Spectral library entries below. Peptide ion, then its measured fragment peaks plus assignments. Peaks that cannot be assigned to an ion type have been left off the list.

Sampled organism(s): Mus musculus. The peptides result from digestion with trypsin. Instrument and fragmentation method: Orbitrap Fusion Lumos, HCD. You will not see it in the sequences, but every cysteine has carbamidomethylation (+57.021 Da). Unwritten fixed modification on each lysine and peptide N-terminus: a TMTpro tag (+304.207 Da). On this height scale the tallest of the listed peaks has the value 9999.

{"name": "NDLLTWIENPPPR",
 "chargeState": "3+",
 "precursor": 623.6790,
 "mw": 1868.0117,
 "peaks": [
  {"mz": 159.092, "int": 9999, "ann": "imm W"},
  {"mz": 175.119, "int": 1070, "ann": "y1"},
  {"mz": 233.643, "int": 1220, "ann": "y4 2+"},
  {"mz": 243.134, "int": 1204, "ann": "internal IE"},
  {"mz": 260.139, "int": 1338, "ann": "internal TW-CO"},
  {"mz": 272.175, "int": 1309, "ann": "y2"},
  {"mz": 288.135, "int": 909, "ann": "internal TW"},
  {"mz": 305.215, "int": 2996, "ann": "intact tag"},
  {"mz": 352.198, "int": 1573, "ann": "y3-NH3"},
  {"mz": 369.224, "int": 2047, "ann": "y3"},
  {"mz": 419.258, "int": 893, "ann": "b1"},
  {"mz": 449.250, "int": 1860, "ann": "y4-NH3"},
  {"mz": 466.277, "int": 9598, "ann": "y4"},
  {"mz": 530.264, "int": 908, "ann": "internal TWIE"},
  {"mz": 534.285, "int": 7945, "ann": "b2"},
  {"mz": 580.321, "int": 3591, "ann": "y5"},
  {"mz": 647.368, "int": 8690, "ann": "b3"},
  {"mz": 709.367, "int": 5873, "ann": "y6"},
  {"mz": 760.454, "int": 5497, "ann": "b4"},
  {"mz": 822.446, "int": 5228, "ann": "y7"},
  {"mz": 843.490, "int": 6361, "ann": "b5-H2O"},
  {"mz": 861.501, "int": 5072, "ann": "b5"},
  {"mz": 1008.525, "int": 2403, "ann": "y8"},
  {"mz": 1109.571, "int": 1975, "ann": "y9"}
]}
How sure: very strong, 99%

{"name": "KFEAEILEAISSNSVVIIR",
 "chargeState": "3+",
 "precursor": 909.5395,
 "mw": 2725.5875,
 "peaks": [
  {"mz": 175.119, "int": 1911, "ann": "y1"},
  {"mz": 271.177, "int": 385, "ann": "y2-NH3"},
  {"mz": 288.203, "int": 425, "ann": "y2"},
  {"mz": 305.215, "int": 602, "ann": "intact tag"},
  {"mz": 314.171, "int": 426, "ann": "internal AEI"},
  {"mz": 369.262, "int": 626, "ann": "b1 2+"},
  {"mz": 401.286, "int": 476, "ann": "y3"},
  {"mz": 442.796, "int": 550, "ann": "b2 2+"},
  {"mz": 500.355, "int": 687, "ann": "y4"},
  {"mz": 507.317, "int": 1472, "ann": "b3 2+"},
  {"mz": 542.835, "int": 842, "ann": "b4 2+"},
  {"mz": 582.400, "int": 387, "ann": "y5-NH3"},
  {"mz": 599.425, "int": 307, "ann": "y5"},
  {"mz": 607.358, "int": 9999, "ann": "b5 2+"},
  {"mz": 663.899, "int": 5712, "ann": "b6 2+"},
  {"mz": 686.457, "int": 463, "ann": "y6"},
  {"mz": 720.442, "int": 3257, "ann": "b7 2+"},
  {"mz": 784.963, "int": 4362, "ann": "b8 2+"},
  {"mz": 800.498, "int": 765, "ann": "y7"},
  {"mz": 820.482, "int": 2832, "ann": "b9 2+"},
  {"mz": 820.982, "int": 3281, "ann": "b9 2+ iso1"},
  {"mz": 877.020, "int": 300, "ann": "b10 2+"},
  {"mz": 887.531, "int": 1697, "ann": "y8"},
  {"mz": 974.564, "int": 5820, "ann": "y9"},
  {"mz": 1013.629, "int": 422, "ann": "b3"},
  {"mz": 1087.649, "int": 2607, "ann": "y10"},
  {"mz": 1141.666, "int": 304, "ann": "y11-NH3"},
  {"mz": 1142.674, "int": 319, "ann": "y11-NH3 iso1"},
  {"mz": 1158.684, "int": 3364, "ann": "y11"},
  {"mz": 1213.709, "int": 727, "ann": "b5"},
  {"mz": 1287.729, "int": 2885, "ann": "y12"},
  {"mz": 1400.809, "int": 1832, "ann": "y13"},
  {"mz": 1513.889, "int": 597, "ann": "y14"},
  {"mz": 1642.940, "int": 435, "ann": "y15"},
  {"mz": 1643.946, "int": 530, "ann": "y15 iso1"},
  {"mz": 1713.970, "int": 686, "ann": "y16"}
]}
How sure: very strong, 99%

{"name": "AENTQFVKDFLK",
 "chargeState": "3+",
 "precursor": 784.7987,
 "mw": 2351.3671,
 "peaks": [
  {"mz": 120.081, "int": 3158, "ann": "imm F"},
  {"mz": 305.214, "int": 5977, "ann": "intact tag"},
  {"mz": 376.252, "int": 4344, "ann": "b1"},
  {"mz": 451.320, "int": 9999, "ann": "y1"},
  {"mz": 505.295, "int": 2615, "ann": "b2"},
  {"mz": 564.406, "int": 5284, "ann": "y2"},
  {"mz": 619.338, "int": 3192, "ann": "b3"},
  {"mz": 629.907, "int": 1754, "ann": "y5 2+"},
  {"mz": 679.436, "int": 1729, "ann": "y6 2+"},
  {"mz": 711.474, "int": 9245, "ann": "y3"},
  {"mz": 720.385, "int": 2469, "ann": "b4"},
  {"mz": 752.974, "int": 1774, "ann": "y7 2+"},
  {"mz": 763.946, "int": 2927, "ann": "b8 2+"},
  {"mz": 817.000, "int": 1578, "ann": "y8 2+"},
  {"mz": 821.460, "int": 7824, "ann": "b9 2+"},
  {"mz": 826.500, "int": 5502, "ann": "y4"},
  {"mz": 848.440, "int": 6972, "ann": "b5"},
  {"mz": 867.526, "int": 1457, "ann": "y9 2+"},
  {"mz": 894.993, "int": 3517, "ann": "b10 2+"},
  {"mz": 951.532, "int": 2026, "ann": "b11 2+"},
  {"mz": 989.064, "int": 1685, "ann": "y11 2+"},
  {"mz": 995.512, "int": 4816, "ann": "b6"},
  {"mz": 1094.578, "int": 4139, "ann": "b7"},
  {"mz": 1258.802, "int": 3590, "ann": "y5"},
  {"mz": 1357.868, "int": 1315, "ann": "y6"},
  {"mz": 1504.940, "int": 1371, "ann": "y7"}
]}
How sure: very strong, 99%

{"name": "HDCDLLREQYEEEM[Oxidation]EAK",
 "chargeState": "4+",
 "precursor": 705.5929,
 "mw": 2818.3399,
 "peaks": [
  {"mz": 102.055, "int": 1748, "ann": "imm E"},
  {"mz": 110.071, "int": 2168, "ann": "imm H"},
  {"mz": 136.076, "int": 958, "ann": "imm Y"},
  {"mz": 259.075, "int": 994, "ann": "internal EM[Oxidation]-H2O"},
  {"mz": 277.086, "int": 802, "ann": "internal EM[Oxidation]"},
  {"mz": 305.215, "int": 2033, "ann": "intact tag"},
  {"mz": 416.683, "int": 1146, "ann": "b4 2+"},
  {"mz": 442.276, "int": 665, "ann": "b1"},
  {"mz": 451.321, "int": 9999, "ann": "y1"},
  {"mz": 473.224, "int": 562, "ann": "b5 2+"},
  {"mz": 522.358, "int": 6933, "ann": "y2"},
  {"mz": 557.302, "int": 1230, "ann": "b2"},
  {"mz": 588.618, "int": 1012, "ann": "b11 3+"},
  {"mz": 607.819, "int": 643, "ann": "b7 2+"},
  {"mz": 633.390, "int": 894, "ann": "y3-H2O"},
  {"mz": 651.401, "int": 3349, "ann": "y3"},
  {"mz": 672.339, "int": 914, "ann": "b8 2+"},
  {"mz": 736.371, "int": 2729, "ann": "b9 2+"},
  {"mz": 817.902, "int": 1783, "ann": "b10 2+"},
  {"mz": 832.363, "int": 909, "ann": "b4"},
  {"mz": 882.423, "int": 3340, "ann": "b11 2+"},
  {"mz": 946.943, "int": 3237, "ann": "b12 2+"},
  {"mz": 1002.459, "int": 526, "ann": "b13-H2O 2+"},
  {"mz": 1011.463, "int": 3169, "ann": "b13 2+"}
]}
How sure: very strong, 99%